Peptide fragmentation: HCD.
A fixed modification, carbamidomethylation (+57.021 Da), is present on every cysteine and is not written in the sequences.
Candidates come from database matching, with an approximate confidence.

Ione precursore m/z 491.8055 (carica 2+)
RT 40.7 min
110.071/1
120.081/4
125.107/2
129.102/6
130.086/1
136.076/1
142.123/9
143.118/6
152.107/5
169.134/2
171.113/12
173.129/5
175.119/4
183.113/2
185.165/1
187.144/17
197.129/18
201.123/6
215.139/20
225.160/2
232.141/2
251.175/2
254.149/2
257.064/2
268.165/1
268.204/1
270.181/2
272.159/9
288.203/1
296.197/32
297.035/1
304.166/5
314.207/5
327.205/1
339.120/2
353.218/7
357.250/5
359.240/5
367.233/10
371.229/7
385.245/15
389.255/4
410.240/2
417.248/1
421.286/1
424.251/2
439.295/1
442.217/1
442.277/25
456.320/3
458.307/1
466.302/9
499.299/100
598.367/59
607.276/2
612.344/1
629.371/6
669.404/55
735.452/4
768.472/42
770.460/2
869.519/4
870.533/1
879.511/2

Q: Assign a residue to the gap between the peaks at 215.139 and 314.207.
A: With a residue mass of 99.068, valine (V) matches the gap of 99.068.

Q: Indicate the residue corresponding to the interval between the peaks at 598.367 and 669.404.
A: Spacing 71.037 -> alanine (A), residue mass 71.037.

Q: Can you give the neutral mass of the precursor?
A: It is 981.596 Da, since (m/z − 1.00728) × 2 gives that value.

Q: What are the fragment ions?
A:
143.118 int(VA-CO)
171.113 int(VA)
173.129 int(TV-CO)
175.119 y_1+
183.113 int(TV-H2O)
187.144 a_2+
197.129 b_2-H2O+
201.123 int(TV)
215.139 b_2+
232.141 y_2+
254.149 int(VGP)
268.165 int(GPL)
270.181 int(VAV)
272.159 int(TVA)
296.197 b_3-H2O+
314.207 b_3+
327.205 int(VAVG)
357.250 a_4+
367.233 b_4-H2O+
371.229 int(TVAV)
385.245 b_4+
442.277 y_4+
466.302 b_5-H2O+
499.299 y_5+
598.367 y_6+
669.404 y_7+
768.472 y_8+
869.519 y_9+

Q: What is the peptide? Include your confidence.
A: LTVAVGPLGR, very high

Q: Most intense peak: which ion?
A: m/z 499.299 is y_5+: the last 5 residues (GPLGR), charge 1+.

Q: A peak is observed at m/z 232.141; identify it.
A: m/z 232.141 corresponds to y_2+, i.e. the last 2 residues (GR), charge 1+.

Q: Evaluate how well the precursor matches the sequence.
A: With a calculated m/z of 491.8058, the error comes to -0.7 ppm.

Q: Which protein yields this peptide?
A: SH3 domain-containing YSC84-like protein 1 (SH3YL1, Q96HL8), residues 126 to 135.